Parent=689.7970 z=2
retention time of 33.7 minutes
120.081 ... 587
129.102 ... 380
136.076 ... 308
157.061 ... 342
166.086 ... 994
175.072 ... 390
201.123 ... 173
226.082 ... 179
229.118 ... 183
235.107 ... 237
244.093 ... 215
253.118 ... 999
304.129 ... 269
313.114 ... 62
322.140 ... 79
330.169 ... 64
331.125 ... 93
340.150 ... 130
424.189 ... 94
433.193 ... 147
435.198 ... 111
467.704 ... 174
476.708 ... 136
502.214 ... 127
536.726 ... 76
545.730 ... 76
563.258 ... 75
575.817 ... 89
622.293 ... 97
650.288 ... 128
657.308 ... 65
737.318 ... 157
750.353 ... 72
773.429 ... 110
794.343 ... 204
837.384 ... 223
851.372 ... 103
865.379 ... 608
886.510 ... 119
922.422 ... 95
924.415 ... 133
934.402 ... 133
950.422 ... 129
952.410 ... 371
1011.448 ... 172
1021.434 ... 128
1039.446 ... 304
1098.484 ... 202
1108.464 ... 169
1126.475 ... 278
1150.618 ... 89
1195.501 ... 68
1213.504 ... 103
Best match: DYRQSSGASSSSF
Estimated confidence: very high, 99%
Not ruled out: nothing close
Modified residues: none | Elemental formula: C56H83N17O24 | Mass error: -0.2 ppm | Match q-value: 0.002 | Precursor neutral mass: 1377.579 Da | Peptide ends: one end was not made by the enzyme
Explained peaks:
m/z 120.081: imm(F)
m/z 136.076: imm(Y)
m/z 157.061: SS-H2O internal
m/z 166.086: y1
m/z 175.072: SS internal
m/z 235.107: y2-H2O
m/z 253.118: y2
m/z 322.140: y3-H2O
m/z 340.150: y3
m/z 424.189: b8-H2O²⁺
m/z 433.193: b8²⁺
m/z 435.198: b3
m/z 467.704: b9-H2O²⁺
m/z 476.708: b9²⁺
m/z 563.258: b4
m/z 622.293: a5
m/z 650.288: b5
m/z 737.318: b6
m/z 794.343: b7
m/z 837.384: a8
m/z 865.379: b8
m/z 924.415: a9
m/z 934.402: b9-H2O
m/z 952.410: b9
m/z 1011.448: a10
m/z 1021.434: b10-H2O
m/z 1039.446: b10
m/z 1098.484: a11
m/z 1108.464: b11-H2O
m/z 1126.475: b11
m/z 1195.501: b12-H2O
m/z 1213.504: b12

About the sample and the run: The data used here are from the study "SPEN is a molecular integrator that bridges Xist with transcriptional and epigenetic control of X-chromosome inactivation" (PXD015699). Organism(s): Mus musculus. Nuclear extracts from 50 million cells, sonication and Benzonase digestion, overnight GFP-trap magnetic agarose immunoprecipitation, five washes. Recorded for this sample: material: nuclear extract; extract: GFP-trap immunoprecipitate. Peptides were generated by digestion with trypsin. Fragmentation by HCD; spectra measured on Q Exactive HF-X.